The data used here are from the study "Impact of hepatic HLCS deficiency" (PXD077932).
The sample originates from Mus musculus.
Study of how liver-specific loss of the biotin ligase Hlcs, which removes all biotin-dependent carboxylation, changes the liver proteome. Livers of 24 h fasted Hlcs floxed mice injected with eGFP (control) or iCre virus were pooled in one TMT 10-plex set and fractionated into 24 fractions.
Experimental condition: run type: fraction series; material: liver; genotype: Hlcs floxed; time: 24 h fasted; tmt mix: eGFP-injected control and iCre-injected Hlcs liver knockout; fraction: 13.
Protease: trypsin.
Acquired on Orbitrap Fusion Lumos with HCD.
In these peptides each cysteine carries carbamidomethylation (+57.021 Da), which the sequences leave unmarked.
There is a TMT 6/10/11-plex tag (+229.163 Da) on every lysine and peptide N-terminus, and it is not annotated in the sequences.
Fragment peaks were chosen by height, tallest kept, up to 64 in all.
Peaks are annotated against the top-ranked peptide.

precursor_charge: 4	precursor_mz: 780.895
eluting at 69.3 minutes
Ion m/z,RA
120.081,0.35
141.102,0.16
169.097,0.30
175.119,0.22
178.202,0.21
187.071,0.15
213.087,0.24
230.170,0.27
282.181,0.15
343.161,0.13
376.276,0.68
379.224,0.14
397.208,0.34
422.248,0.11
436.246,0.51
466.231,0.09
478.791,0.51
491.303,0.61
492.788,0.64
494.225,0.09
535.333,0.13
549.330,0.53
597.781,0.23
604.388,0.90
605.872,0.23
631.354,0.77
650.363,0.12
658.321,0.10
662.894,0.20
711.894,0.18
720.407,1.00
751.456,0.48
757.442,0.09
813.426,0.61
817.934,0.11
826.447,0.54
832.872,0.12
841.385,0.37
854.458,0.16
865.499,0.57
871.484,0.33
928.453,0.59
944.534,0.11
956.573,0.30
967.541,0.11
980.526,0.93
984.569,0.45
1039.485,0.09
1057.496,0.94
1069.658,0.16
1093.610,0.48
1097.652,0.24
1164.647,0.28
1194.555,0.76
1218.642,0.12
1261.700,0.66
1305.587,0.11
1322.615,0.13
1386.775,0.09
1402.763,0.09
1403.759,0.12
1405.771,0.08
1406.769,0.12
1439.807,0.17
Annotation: 720.407 -> b10²⁺, 1057.496 -> y8, 1194.555 -> y9, 492.788 -> b6²⁺, 813.426 -> y6, 928.453 -> y7, 826.447 -> b12²⁺, 549.330 -> b7²⁺, 436.246 -> b5²⁺, 984.569 -> b6, 841.385 -> y13²⁺, 120.081 -> imm. F, 871.484 -> b5, 956.573 -> a6, 230.170 -> tag ion, 213.087 -> int DP, 1097.652 -> b7, 605.872 -> b8²⁺, 597.781 -> y9²⁺, 175.119 -> y1, 662.894 -> b9²⁺, 711.894 -> b10-NH3²⁺, 1439.807 -> b10, 1069.658 -> a7, 854.458 -> b5-NH3, 379.224 -> b4²⁺, 1322.615 -> y10, 343.161 -> int LND, 650.363 -> y5, 832.872 -> y13-NH3²⁺, 817.934 -> b12-NH3²⁺, 1305.587 -> y10-NH3, 967.541 -> b6-NH3, 757.442 -> b4, 1039.485 -> y8-H2O
Matches:
1. REIENLILNDPDFQHEDYNFLTR | 99%
Modified residues: only the fixed ones; Monoisotopic mass: 3119.5515 Da; Residues the ladder does not order: R1-E4, P11-D12, N19-T22